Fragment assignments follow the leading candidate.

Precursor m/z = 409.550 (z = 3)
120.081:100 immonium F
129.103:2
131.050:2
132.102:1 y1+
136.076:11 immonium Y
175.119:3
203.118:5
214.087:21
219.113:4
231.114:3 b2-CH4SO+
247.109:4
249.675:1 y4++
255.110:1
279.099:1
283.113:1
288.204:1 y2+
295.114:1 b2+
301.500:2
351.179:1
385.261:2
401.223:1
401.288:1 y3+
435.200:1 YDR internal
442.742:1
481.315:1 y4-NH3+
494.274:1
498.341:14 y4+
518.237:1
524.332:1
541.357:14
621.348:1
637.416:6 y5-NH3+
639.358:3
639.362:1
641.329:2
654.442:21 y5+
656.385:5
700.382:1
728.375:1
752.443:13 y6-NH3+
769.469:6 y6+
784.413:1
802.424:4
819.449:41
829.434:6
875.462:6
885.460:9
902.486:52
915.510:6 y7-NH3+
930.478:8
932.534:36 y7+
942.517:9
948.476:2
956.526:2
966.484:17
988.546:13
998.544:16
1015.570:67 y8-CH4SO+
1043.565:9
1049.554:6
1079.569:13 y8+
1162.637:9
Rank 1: FM[Oxidation]YDRPLRL
Reliability: 0.99
Lower-ranked matches: none in contention
Modified residues: oxidation on M2
Source protein: Collagen alpha-3(VI) chain (COL6A3, P12111)
Position in protein: 2000-2008
Taxon: Homo sapiens
Precursor neutral mass: 1225.628 Da
Order not fixed by the main ion series: none

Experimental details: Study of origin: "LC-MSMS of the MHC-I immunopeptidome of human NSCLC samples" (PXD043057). The sample was prepared from Homo sapiens. Sample details: material: lung tumor tissue; clinical group: non-small cell lung carcinoma; extract: MHC class I immunoprecipitation (W6/32), eluted peptides. Enzyme: none (no digestion step). The instrument was orbitrap.